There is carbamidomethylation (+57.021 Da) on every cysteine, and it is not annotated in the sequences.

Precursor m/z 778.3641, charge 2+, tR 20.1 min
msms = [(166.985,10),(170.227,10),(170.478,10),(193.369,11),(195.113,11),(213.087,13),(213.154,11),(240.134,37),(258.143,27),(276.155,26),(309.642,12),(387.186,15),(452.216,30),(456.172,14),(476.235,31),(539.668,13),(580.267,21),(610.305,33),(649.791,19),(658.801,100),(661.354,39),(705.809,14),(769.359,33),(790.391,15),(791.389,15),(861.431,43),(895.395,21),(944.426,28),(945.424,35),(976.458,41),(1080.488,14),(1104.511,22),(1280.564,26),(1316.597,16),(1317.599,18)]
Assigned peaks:
* 276.155 = y2
* 476.235 = y4
* 661.354 = y6
* 790.391 = y7
* 861.431 = y8
* 976.458 = y9
* 1104.511 = y10
* 1316.597 = y12
* 658.801 = y12^2+
* 240.134 = b2
* 452.216 = b4
* 580.267 = b5
* 1080.488 = b10
* 1280.564 = b12
* 258.143 = y2-H2O
* 387.186 = y3-H2O
* 649.791 = y12-H2O^2+
* 769.359 = parent-H2O^2+
* 213.087 = int. PD
* 456.172 = int. PDQD
* 791.389 = y7 iso1
* 1317.599 = y12 iso1
Proposed sequence: (pyro)-EKPDQDAEGKAEEK
How sure: 0.70
Lower-ranked matches: none
Observed mass: 1554.714 Da

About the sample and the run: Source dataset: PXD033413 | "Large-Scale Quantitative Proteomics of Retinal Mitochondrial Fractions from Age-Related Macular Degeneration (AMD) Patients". The sample comes from Homo sapiens. Experimental condition: material: retinal pigment epithelium, organelle-enriched fraction; clinical group: no AMD (Minnesota Grading System stage 1). The digest was prepared with trypsin. Note that the instrument was Orbitrap Fusion Lumos.